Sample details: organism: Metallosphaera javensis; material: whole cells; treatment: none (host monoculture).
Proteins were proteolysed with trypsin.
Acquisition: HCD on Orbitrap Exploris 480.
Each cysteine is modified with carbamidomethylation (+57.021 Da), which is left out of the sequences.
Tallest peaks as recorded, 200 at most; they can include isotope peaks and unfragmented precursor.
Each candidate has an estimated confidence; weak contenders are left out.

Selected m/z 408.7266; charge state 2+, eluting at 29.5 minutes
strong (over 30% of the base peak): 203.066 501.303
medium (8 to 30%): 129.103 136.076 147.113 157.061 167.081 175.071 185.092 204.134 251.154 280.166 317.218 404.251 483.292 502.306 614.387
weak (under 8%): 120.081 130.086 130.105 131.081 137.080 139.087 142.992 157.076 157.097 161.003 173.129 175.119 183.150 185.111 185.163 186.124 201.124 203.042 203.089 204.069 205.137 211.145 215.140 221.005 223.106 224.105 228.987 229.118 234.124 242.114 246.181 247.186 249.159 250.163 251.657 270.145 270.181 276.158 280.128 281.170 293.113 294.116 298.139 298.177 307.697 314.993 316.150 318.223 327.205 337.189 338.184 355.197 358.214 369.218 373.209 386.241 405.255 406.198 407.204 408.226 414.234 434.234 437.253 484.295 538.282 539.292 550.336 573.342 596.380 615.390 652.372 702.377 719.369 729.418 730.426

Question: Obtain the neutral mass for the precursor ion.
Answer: Taking the proton mass 1.00728 off the m/z and then multiplying by 2 gives 815.439 Da.

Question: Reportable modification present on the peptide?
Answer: No, nothing to report.

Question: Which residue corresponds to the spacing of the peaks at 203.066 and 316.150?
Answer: The step is 113.084; leucine or isoleucine (L/I) has residue mass 113.084 and matches it.

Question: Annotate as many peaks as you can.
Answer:
y1 +K: 147.113
y2 +G: 204.134
y3 +I: 317.218
y4 +S: 404.251
y5 +P: 501.303
y5²⁺: 251.154
y6 +I: 614.387
y6²⁺: 307.697
y7 +D: 729.418
b2 +SD: 203.066
b3 +I: 316.150
y1-H2O: 129.103
y1-NH3: 130.086
y2-H2O: 186.124
y4-H2O: 386.241
y5-H2O: 483.292
y6-H2O: 596.380
b3-H2O: 298.139
a2: 175.071
int PS-CO: 157.097
int PS-H2O: 167.081
int SI-CO: 173.129
int IP-CO: 183.150
int PS: 185.092
int SI: 201.124
int IP: 211.145
int DI: 229.118
int IPS-H2O: 280.166
int IPS: 298.177
int PSIG: 355.197
y1-H2O isotope: 130.105
b2 isotope: 204.069
y2 isotope: 205.137
y5²⁺ isotope: 251.657
int IPS-H2O isotope: 281.170
y3 isotope: 318.223
y4 isotope: 405.255
y5-H2O isotope: 484.295
y5 isotope: 502.306
y6 isotope: 615.390
y7 isotope: 730.426

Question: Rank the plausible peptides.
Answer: SDIPSIGK (confident, 99%)